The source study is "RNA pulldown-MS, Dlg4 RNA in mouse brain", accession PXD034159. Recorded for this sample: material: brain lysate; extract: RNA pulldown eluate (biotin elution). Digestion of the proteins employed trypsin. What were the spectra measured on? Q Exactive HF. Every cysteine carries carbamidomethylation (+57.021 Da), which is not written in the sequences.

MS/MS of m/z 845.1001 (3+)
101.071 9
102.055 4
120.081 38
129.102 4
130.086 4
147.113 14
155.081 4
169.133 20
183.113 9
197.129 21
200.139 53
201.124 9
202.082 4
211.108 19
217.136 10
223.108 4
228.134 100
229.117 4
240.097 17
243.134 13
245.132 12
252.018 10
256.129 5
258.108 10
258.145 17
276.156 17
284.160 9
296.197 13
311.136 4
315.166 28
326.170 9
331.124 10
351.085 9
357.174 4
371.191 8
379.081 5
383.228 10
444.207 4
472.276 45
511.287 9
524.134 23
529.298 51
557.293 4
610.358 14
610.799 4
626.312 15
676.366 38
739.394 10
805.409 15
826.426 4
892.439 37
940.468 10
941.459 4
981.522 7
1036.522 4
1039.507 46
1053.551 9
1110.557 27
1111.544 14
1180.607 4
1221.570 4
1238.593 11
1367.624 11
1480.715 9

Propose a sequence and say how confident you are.
NLSPVVSNELLEQAFSQ[Deamidated]FGPVEK (high)

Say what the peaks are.
imm. Q	101.071
imm. E	102.055
imm. F	120.081
y1-H2O	129.102
y1-NH3	130.086
y1	147.113
internal GP	155.081
internal PV-CO	169.133
internal LS-H2O	183.113
internal PV	197.129
a2	200.139
internal LS	201.124
internal SN	202.082
b2-NH3	211.108
b2	228.134
internal VE	229.117
internal EQ-H2O	240.097
internal EL	243.134
internal EQ	258.108
y2-H2O	258.145
y2	276.156
internal SPV	284.160
internal PVV	296.197
b3	315.166
internal PVE	326.170
internal SNE	331.124
internal NEL	357.174
internal LEQ	371.191
internal SPVV	383.228
internal SNEL	444.207
y4	472.276
b5	511.287
y5	529.298
b6	610.358
y11-H2O++	610.799
internal PVVSNE	626.312
y6	676.366
y7	805.409
y8	892.439
b9	940.468
b10-NH3	1036.522
y9	1039.507
b10	1053.551
y10	1110.557
y11-NH3	1221.570
y11	1238.593
y13	1480.715

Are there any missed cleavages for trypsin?
Zero missed sites.

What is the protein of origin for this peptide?
Paraspeckle component 1 (Pspc1, Q8R326), residues 161 to 183.

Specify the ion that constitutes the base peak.
It is b2 at m/z 228.134: the first 2 residues (NL), charge 1+.